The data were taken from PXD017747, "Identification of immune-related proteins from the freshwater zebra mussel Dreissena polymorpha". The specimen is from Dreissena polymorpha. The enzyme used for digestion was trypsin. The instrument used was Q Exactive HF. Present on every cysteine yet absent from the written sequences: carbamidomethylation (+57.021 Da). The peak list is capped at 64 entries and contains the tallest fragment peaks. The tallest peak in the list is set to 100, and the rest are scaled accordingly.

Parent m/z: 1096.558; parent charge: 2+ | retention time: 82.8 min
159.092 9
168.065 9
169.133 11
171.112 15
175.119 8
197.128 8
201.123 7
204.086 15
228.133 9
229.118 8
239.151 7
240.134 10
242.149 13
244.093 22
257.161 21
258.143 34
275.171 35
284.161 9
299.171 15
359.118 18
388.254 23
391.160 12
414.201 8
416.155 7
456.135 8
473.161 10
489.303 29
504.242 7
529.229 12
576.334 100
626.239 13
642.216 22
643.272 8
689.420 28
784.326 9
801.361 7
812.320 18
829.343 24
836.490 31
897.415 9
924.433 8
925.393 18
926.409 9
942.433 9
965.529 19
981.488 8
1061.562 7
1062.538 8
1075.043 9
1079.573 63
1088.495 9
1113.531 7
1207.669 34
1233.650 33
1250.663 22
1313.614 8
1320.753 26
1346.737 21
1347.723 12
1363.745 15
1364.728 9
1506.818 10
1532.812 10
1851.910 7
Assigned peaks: 275.171: y2 +QK, 388.254: y3 +I, 489.303: y4 +T, 576.334: y5 +S, 689.420: y6 +I, 836.490: y7 +F, 965.529: y8 +E, 1079.573: y9 +N, 1250.663: y10 +K[Carbamyl], 1363.745: y11 +L, 171.112: b2 +AV, 299.171: b3 +Q, 414.201: b4 +D, 529.229: b5 +D, 643.272: b6 +N, 829.343: b7 +W, 942.433: b8 +L, 1113.531: b9 +K[Carbamyl], 257.161: y2-18, 258.143: y2-17, 1061.562: y9-18, 1062.538: y9-17, 1233.650: y10-17, 1346.737: y11-17, 1532.812: y12-17, 626.239: b6-17, 812.320: b7-17, 924.433: b8-18, 925.393: b8-17, 201.123: internal IS, 228.133: internal VQ, 242.149: internal IQ, 244.093: internal QD, 359.118: internal QDD, 391.160: internal NEF, 416.155: internal DNW, 473.161: internal QDDN, 504.242: internal NEFI, 159.092: imm. W
Proposed peptides:
* AVQDDNWLK[Carbamyl]NEFISTIQK [90%]
Chemical formula: C97H150N26O32
Cleavages seen: 15 of 17
Observed mass: 2191.101 Da
Residues whose order the peaks leave open: A1-V2, Q17-K18